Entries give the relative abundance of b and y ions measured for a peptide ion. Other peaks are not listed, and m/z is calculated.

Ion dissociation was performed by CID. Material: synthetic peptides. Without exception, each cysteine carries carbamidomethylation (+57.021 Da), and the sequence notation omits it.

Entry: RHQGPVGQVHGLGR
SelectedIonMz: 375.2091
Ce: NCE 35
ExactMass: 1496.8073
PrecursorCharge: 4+
peak_list:
  - [141.413, 0.01, "b3³⁺"]
  - [147.587, 0.14, "b2²⁺"]
  - [173.116, 0.03, "y3²⁺"]
  - [175.119, 0.02, "y1"]
  - [180.440, 0.04, "y5³⁺"]
  - [211.617, 0.35, "b3²⁺"]
  - [225.794, 0.04, "b6³⁺"]
  - [232.140, 0.09, "y2"]
  - [240.127, 0.55, "b4²⁺"]
  - [270.156, 0.26, "y5²⁺"]
  - [275.156, 0.02, "y8³⁺"]
  - [287.488, 0.01, "b8³⁺"]
  - [288.654, 0.06, "b5²⁺"]
  - [294.167, 0.59, "b2"]
  - [319.690, 0.09, "y6²⁺"]
  - [320.510, 0.02, "b9³⁺"]
  - [338.188, 0.19, "b6²⁺"]
  - [340.530, 1.00, "y10³⁺"]
  - [345.224, 0.06, "y3"]
  - [359.537, 0.15, "y11³⁺"]
  - [366.197, 0.15, "b10³⁺"]
  - [366.699, 0.29, "b7²⁺"]
  - [383.720, 0.02, "y7²⁺"]
  - [385.204, 0.04, "b11³⁺"]
  - [402.246, 0.76, "y4"]
  - [412.230, 0.85, "y8²⁺"]
  - [422.226, 0.23, "b3"]
  - [422.899, 0.06, "b12³⁺"]
  - [430.728, 0.33, "b8²⁺"]
  - [441.906, 0.02, "b13³⁺"]
  - [447.909, 0.07, "y13³⁺"]
  - [461.764, 0.34, "y9²⁺"]
  - [479.247, 0.33, "b4"]
  - [480.262, 0.32, "b9²⁺"]
  - [510.291, 0.66, "y10²⁺"]
  - [538.802, 0.30, "y11²⁺"]
  - [539.305, 0.47, "y5"]
  - [638.373, 0.06, "y6"]
  - [675.369, 0.02, "b6"]
  - [823.453, 0.05, "y8"]

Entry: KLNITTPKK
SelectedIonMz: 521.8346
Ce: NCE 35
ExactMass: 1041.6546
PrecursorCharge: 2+
peak_list:
  - [242.186, 0.11, "b2"]
  - [275.208, 0.06, "y2"]
  - [356.229, 0.06, "b3"]
  - [372.261, 0.33, "y3"]
  - [401.245, 0.02, "y7²⁺"]
  - [448.782, 0.09, "b8²⁺"]
  - [457.787, 0.39, "y8²⁺"]
  - [469.313, 0.19, "b4"]
  - [473.308, 0.19, "y4"]
  - [570.361, 0.07, "b5"]
  - [574.356, 0.30, "y5"]
  - [671.409, 0.46, "b6"]
  - [687.440, 0.17, "y6"]
  - [768.461, 0.07, "b7"]
  - [801.483, 0.69, "y7"]
  - [896.556, 1.00, "b8"]
  - [914.567, 0.70, "y8"]

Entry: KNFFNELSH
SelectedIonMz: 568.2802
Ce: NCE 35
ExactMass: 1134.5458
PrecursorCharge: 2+
peak_list:
  - [243.109, 0.21, "y2"]
  - [356.193, 0.11, "y3"]
  - [390.214, 0.04, "b3"]
  - [447.229, 0.02, "b7²⁺"]
  - [485.235, 0.08, "y4"]
  - [490.745, 0.02, "b8²⁺"]
  - [504.233, 0.02, "y8²⁺"]
  - [537.282, 0.11, "b4"]
  - [599.278, 0.16, "y5"]
  - [651.325, 0.04, "b5"]
  - [746.347, 0.29, "y6"]
  - [780.367, 0.10, "b6"]
  - [893.415, 0.69, "y7"]
  - [980.484, 0.56, "b8"]
  - [1007.458, 1.00, "y8"]

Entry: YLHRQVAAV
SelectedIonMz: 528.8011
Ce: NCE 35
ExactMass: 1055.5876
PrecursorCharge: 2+
peak_list:
  - [189.123, 0.03, "y2"]
  - [260.160, 0.02, "y3"]
  - [277.155, 0.02, "b2"]
  - [349.690, 0.02, "b5²⁺"]
  - [359.229, 0.01, "y4"]
  - [390.727, 0.27, "y7²⁺"]
  - [399.224, 0.09, "b6²⁺"]
  - [414.214, 0.07, "b3"]
  - [434.743, 0.42, "b7²⁺"]
  - [447.269, 0.05, "y8²⁺"]
  - [470.262, 1.00, "b8²⁺"]
  - [487.287, 0.02, "y5"]
  - [570.315, 0.02, "b4"]
  - [643.389, 0.02, "y6"]
  - [780.448, 0.02, "y7"]
  - [797.442, 0.02, "b6"]
  - [868.479, 0.01, "b7"]

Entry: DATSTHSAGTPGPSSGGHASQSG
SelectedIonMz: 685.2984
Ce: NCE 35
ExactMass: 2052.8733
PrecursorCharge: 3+
peak_list:
  - [291.130, 0.02, "y3"]
  - [449.199, 0.01, "y5"]
  - [465.202, 0.08, "b10²⁺"]
  - [486.212, 0.18, "y11²⁺"]
  - [513.728, 0.02, "b11²⁺"]
  - [514.723, 0.01, "y12²⁺"]
  - [542.239, 0.07, "b12²⁺"]
  - [563.250, 1.00, "y13²⁺"]
  - [590.765, 0.02, "b13²⁺"]
  - [613.773, 0.06, "y14²⁺"]
  - [634.281, 0.07, "b14²⁺"]
  - [642.284, 0.06, "y15²⁺"]
  - [643.279, 0.06, "y7"]
  - [700.301, 0.13, "y8"]
  - [706.308, 0.01, "b16²⁺"]
  - [771.327, 0.05, "b8"]
  - [787.333, 0.08, "y9"]
  - [789.848, 0.02, "y18²⁺"]
  - [803.348, 0.02, "b18²⁺"]
  - [828.348, 0.04, "b9"]
  - [838.867, 0.03, "b19²⁺"]
  - [840.372, 0.02, "y19²⁺"]
  - [874.365, 0.04, "y10"]
  - [882.383, 0.16, "b20²⁺"]
  - [883.888, 0.06, "y20²⁺"]
  - [929.396, 0.69, "b10"]
  - [934.412, 0.08, "y21²⁺"]
  - [946.412, 0.65, "b21²⁺"]
  - [971.418, 0.09, "y11"]
  - [1028.439, 0.06, "y12"]
  - [1083.470, 0.10, "b12"]
  - [1125.492, 0.07, "y13"]

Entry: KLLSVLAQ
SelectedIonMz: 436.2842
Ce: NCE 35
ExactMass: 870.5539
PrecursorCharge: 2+
peak_list:
  - [147.076, 0.44, "y1"]
  - [218.114, 0.45, "y2"]
  - [242.186, 0.06, "b2"]
  - [327.731, 0.03, "b6²⁺"]
  - [331.198, 0.74, "y3"]
  - [355.270, 0.44, "b3"]
  - [363.250, 0.12, "b7²⁺"]
  - [430.266, 0.11, "y4"]
  - [442.302, 0.06, "b4"]
  - [517.298, 0.37, "y5"]
  - [541.371, 0.94, "b5"]
  - [630.382, 0.13, "y6"]
  - [654.455, 0.76, "b6"]
  - [725.492, 1.00, "b7"]
  - [743.466, 0.01, "y7"]

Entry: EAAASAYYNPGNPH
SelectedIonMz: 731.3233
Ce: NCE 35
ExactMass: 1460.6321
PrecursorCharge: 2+
peak_list:
  - [253.130, 0.15, "y2"]
  - [272.124, 0.04, "b3"]
  - [343.161, 0.04, "b4"]
  - [367.172, 0.10, "y3"]
  - [424.194, 0.05, "y4"]
  - [430.193, 0.05, "b5"]
  - [501.230, 0.13, "b6"]
  - [521.247, 1.00, "y5"]
  - [560.246, 0.03, "y10²⁺"]
  - [595.765, 0.04, "y11²⁺"]
  - [631.283, 0.10, "y12²⁺"]
  - [635.290, 0.67, "y6"]
  - [664.294, 0.23, "b7"]
  - [666.802, 0.02, "y13²⁺"]
  - [798.353, 0.72, "y7"]
  - [827.357, 0.25, "b8"]
  - [941.400, 0.33, "b9"]
  - [961.416, 0.73, "y8"]
  - [1032.453, 0.35, "y9"]
  - [1038.453, 0.02, "b10"]
  - [1095.474, 0.12, "b11"]
  - [1119.485, 0.30, "y10"]
  - [1190.522, 0.08, "y11"]
  - [1209.517, 0.23, "b12"]
  - [1261.560, 0.02, "y12"]
  - [1306.570, 0.02, "b13"]

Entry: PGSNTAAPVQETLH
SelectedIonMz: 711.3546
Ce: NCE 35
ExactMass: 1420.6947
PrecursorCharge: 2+
peak_list:
  - [242.114, 0.02, "b3"]
  - [269.161, 0.02, "y2"]
  - [356.156, 0.07, "b4"]
  - [370.208, 0.03, "y3"]
  - [457.204, 0.04, "b5"]
  - [483.256, 0.01, "y9²⁺"]
  - [499.251, 0.03, "y4"]
  - [528.241, 0.06, "b6"]
  - [590.801, 0.01, "y11²⁺"]
  - [599.278, 0.23, "b7"]
  - [627.310, 0.07, "y5"]
  - [634.318, 0.01, "y12²⁺"]
  - [662.828, 0.02, "y13²⁺"]
  - [696.331, 0.01, "b8"]
  - [726.378, 0.02, "y6"]
  - [795.400, 0.06, "b9"]
  - [823.431, 1.00, "y7"]
  - [894.468, 0.45, "y8"]
  - [923.458, 0.03, "b10"]
  - [965.505, 0.26, "y9"]
  - [1052.501, 0.04, "b11"]
  - [1066.553, 0.08, "y10"]
  - [1153.548, 0.03, "b12"]
  - [1180.596, 0.02, "y11"]
  - [1266.632, 0.14, "b13"]
  - [1267.628, 0.10, "y12"]

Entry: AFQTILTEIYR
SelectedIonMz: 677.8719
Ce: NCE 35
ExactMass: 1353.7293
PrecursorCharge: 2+
peak_list:
  - [219.113, 0.01, "b2"]
  - [338.182, 0.14, "y2"]
  - [347.171, 0.04, "b3"]
  - [397.724, 0.01, "y6²⁺"]
  - [448.219, 0.06, "b4"]
  - [451.266, 0.15, "y3"]
  - [561.303, 0.33, "b5"]
  - [568.819, 0.16, "y9²⁺"]
  - [580.309, 0.21, "y4"]
  - [642.353, 0.03, "y10²⁺"]
  - [681.357, 0.01, "y5"]
  - [775.435, 0.10, "b7"]
  - [794.441, 1.00, "y6"]
  - [904.477, 0.06, "b8"]
  - [907.525, 0.09, "y7"]
  - [1008.572, 0.14, "y8"]
  - [1017.562, 0.13, "b9"]
  - [1136.631, 0.02, "y9"]
  - [1180.625, 0.06, "b10"]

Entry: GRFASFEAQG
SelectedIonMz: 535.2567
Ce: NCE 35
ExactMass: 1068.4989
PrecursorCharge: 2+
peak_list:
  - [204.098, 0.05, "y2"]
  - [214.130, 0.01, "b2"]
  - [275.135, 0.05, "y3"]
  - [398.193, 0.03, "b7²⁺"]
  - [404.178, 0.04, "y4"]
  - [432.235, 0.07, "b4"]
  - [433.711, 0.37, "b8²⁺"]
  - [497.741, 1.00, "b9²⁺"]
  - [506.746, 0.04, "y9²⁺"]
  - [519.267, 0.09, "b5"]
  - [551.246, 0.04, "y5"]
  - [638.278, 0.06, "y6"]
  - [666.336, 0.22, "b6"]
  - [709.315, 0.21, "y7"]
  - [795.378, 0.25, "b7"]
  - [856.384, 0.02, "y8"]
  - [866.416, 0.22, "b8"]